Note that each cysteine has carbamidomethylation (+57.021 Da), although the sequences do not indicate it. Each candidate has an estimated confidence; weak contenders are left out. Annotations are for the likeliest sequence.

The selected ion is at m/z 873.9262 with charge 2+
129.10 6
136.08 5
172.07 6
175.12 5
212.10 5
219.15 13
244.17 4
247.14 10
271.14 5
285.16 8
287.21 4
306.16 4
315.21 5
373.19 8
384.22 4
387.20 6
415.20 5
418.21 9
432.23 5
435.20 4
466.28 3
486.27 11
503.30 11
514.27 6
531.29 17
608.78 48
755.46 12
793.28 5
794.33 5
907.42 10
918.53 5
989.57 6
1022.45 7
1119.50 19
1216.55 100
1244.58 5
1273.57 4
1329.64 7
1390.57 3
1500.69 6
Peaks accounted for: 175.12 y1, 306.16 y2, 435.20 y3, 794.33 y6, 907.42 y7, 1022.45 y8, 1119.50 y9, 1216.55 y10, 608.78 y10++, 1329.64 y11, 1500.69 y13, 247.14 b2, 418.21 b4, 531.29 b5, 514.27 b5-NH3, 219.15 a2, 503.30 a5, 172.07 GN internal, 271.14 VGN internal, 285.16 GNL internal, 384.22 VGNL internal
First choice: FVGNLPPDITEEEMR 99%
Calculated monoisotopic mass: 1745.8294 Da
Share of listed intensity explained: 74%
Cleavages seen: 10 of 14
Stretches of unproven order: F1-V2, G3-N4, T10-E12

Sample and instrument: The sample was obtained from Homo sapiens. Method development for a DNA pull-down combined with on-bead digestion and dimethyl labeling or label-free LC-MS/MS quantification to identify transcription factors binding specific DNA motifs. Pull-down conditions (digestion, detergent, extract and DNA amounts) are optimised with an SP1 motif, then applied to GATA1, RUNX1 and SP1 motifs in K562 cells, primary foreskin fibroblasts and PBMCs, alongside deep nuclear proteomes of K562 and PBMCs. The sample: material: peripheral blood mononuclear cell nuclear extract; treatment: none (nuclear proteome); extract: nuclear extract, FASP digest; method: label-free, SAX fractionation; fraction: SAX pH 3. Dissociation method: HCD.